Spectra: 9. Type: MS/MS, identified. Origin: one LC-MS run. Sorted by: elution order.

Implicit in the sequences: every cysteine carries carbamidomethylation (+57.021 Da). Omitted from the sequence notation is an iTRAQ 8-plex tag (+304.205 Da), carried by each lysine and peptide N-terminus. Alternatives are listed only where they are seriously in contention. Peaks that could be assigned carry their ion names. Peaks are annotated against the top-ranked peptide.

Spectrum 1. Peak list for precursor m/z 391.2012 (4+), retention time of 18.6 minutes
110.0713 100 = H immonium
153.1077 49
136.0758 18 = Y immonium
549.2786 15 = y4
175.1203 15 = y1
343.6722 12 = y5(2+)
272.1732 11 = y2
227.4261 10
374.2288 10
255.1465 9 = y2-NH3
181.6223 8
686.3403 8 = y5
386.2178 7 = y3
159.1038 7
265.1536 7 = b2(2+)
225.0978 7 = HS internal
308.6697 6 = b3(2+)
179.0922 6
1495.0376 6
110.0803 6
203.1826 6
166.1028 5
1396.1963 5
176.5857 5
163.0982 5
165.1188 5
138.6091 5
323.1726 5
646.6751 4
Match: SHSM[Oxidation]IHYNPR
Posterior probability: 99%
Theoretical neutral mass: 1560.7774 Da | Mass error: -1.1 ppm | Bonds covered: 7 of 9

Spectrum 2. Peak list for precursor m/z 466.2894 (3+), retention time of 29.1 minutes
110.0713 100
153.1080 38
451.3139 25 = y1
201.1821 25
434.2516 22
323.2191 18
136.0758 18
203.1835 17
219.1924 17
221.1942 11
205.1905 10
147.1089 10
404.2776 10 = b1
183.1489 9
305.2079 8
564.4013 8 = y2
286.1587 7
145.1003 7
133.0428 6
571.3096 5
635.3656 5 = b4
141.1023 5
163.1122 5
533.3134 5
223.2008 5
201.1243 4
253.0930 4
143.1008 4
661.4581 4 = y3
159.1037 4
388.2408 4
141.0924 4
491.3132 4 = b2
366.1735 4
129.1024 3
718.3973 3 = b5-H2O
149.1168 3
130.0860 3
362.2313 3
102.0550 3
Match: VSSGTPIK
Posterior probability: 90%
Theoretical neutral mass: 1395.8547 Da | Mass error: -5.9 ppm | Bonds covered: 6 of 7

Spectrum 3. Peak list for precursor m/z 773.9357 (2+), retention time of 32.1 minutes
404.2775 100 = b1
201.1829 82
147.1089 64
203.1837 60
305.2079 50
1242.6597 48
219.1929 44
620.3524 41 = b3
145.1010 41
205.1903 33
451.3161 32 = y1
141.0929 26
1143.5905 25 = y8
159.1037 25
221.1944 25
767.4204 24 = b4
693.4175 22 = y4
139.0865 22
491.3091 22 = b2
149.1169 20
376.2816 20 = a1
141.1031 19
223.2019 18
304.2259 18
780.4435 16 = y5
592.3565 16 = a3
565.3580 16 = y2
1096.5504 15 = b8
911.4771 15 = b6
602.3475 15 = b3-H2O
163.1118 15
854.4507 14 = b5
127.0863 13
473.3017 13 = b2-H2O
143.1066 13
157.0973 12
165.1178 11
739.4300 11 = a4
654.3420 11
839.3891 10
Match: VSEFSGANK
Posterior probability: 99%
Theoretical neutral mass: 1545.8612 Da | Mass error: -2.8 ppm | Bonds covered: 8 of 8

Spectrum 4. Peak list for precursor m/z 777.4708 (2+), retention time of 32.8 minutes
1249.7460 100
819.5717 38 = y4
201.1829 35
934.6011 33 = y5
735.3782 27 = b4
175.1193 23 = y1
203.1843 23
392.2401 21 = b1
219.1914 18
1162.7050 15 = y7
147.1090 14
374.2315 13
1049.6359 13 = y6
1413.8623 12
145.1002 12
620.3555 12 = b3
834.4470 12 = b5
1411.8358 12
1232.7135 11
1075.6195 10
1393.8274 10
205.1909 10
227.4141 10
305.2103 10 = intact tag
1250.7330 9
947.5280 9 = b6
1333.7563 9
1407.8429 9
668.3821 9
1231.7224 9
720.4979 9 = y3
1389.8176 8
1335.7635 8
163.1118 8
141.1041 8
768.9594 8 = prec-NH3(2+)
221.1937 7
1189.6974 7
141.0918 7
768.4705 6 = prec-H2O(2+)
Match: SLDDVIKR
Posterior probability: 99%
Theoretical neutral mass: 1552.9398 Da | Mass error: -8.2 ppm | Bonds covered: 7 of 7

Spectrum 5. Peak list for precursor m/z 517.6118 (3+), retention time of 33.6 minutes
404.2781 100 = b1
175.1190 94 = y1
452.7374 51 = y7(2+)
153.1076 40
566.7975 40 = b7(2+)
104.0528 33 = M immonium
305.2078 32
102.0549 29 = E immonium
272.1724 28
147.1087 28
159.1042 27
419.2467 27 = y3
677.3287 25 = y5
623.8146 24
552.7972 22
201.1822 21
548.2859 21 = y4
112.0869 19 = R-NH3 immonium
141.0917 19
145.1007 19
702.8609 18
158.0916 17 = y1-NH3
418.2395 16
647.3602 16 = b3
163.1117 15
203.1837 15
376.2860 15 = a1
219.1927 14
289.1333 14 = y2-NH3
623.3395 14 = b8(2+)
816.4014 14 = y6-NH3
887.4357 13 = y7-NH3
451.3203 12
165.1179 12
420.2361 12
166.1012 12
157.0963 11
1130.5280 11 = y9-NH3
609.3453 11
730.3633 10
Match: VNEAREELMR
Posterior probability: 99%
Theoretical neutral mass: 1549.8189 Da | Mass error: -3.5 ppm | Bonds covered: 7 of 9

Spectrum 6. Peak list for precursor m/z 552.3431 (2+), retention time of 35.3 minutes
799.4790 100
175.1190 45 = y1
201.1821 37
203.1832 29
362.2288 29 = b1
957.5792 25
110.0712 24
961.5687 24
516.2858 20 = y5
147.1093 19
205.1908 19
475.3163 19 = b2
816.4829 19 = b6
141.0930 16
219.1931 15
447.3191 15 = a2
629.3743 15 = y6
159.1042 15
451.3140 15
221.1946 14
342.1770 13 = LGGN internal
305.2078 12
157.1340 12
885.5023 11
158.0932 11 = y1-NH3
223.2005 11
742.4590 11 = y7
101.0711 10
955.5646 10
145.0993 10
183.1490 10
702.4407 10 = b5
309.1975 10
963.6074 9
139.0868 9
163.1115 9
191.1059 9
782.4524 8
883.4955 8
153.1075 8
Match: GLLGGNIR
Posterior probability: 99%
Theoretical neutral mass: 1102.6765 Da | Mass error: -4.4 ppm | Bonds covered: 6 of 7

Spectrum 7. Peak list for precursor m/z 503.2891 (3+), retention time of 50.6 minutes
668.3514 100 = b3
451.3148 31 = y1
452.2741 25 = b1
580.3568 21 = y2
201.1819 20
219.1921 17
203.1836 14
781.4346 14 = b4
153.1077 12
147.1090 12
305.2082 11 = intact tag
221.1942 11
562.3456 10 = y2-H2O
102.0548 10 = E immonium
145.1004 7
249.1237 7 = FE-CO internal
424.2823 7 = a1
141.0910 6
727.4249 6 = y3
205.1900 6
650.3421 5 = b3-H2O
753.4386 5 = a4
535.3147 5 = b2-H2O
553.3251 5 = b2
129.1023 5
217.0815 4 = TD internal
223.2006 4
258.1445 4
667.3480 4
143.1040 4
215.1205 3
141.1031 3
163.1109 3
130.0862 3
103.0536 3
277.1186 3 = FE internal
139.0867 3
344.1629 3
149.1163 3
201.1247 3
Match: FTDLFEK
Posterior probability: 99%
Theoretical neutral mass: 1506.8544 Da | Mass error: -5.9 ppm | Bonds covered: 6 of 6

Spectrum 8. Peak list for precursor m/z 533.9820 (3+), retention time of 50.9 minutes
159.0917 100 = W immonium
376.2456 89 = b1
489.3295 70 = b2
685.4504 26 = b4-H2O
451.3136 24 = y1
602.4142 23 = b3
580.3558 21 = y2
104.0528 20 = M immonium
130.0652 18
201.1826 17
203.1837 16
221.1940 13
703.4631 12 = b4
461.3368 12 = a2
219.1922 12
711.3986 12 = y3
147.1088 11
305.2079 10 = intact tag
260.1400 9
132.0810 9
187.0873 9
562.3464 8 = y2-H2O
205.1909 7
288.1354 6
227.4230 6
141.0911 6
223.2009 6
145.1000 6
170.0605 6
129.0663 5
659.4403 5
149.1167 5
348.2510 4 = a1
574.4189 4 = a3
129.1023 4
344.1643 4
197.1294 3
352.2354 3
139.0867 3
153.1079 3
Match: AIITWMEK
Posterior probability: 99%
Theoretical neutral mass: 1598.9316 Da | Mass error: -4.6 ppm | Bonds covered: 7 of 7

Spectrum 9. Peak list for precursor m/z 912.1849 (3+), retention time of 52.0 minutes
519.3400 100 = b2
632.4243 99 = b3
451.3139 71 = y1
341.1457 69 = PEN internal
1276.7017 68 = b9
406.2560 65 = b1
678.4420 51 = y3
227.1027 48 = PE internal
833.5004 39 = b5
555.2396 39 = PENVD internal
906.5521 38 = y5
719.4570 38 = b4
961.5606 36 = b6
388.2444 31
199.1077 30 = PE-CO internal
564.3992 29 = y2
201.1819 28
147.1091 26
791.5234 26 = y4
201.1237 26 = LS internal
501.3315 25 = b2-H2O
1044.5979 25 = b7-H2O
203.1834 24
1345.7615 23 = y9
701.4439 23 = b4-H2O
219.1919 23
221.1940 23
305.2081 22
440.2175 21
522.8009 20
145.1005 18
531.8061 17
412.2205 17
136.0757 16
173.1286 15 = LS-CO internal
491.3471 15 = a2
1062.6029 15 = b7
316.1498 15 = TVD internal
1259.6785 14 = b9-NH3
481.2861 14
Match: TILSNQTVDIPENVDINLK
Posterior probability: 99%
Theoretical neutral mass: 2733.5374 Da | Mass error: -1.6 ppm | Bonds covered: 14 of 18

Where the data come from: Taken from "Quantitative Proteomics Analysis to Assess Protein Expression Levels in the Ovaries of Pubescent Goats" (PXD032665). Organism of origin: Capra hircus. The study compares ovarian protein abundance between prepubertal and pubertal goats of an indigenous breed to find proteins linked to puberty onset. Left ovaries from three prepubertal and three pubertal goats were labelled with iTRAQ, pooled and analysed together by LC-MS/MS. The sample: strain: Anhui white goat; material: ovary; itraq mix: prepubertal and pubertal ovaries. The proteins underwent trypsin digestion. The measurements were made on Q Exactive HF.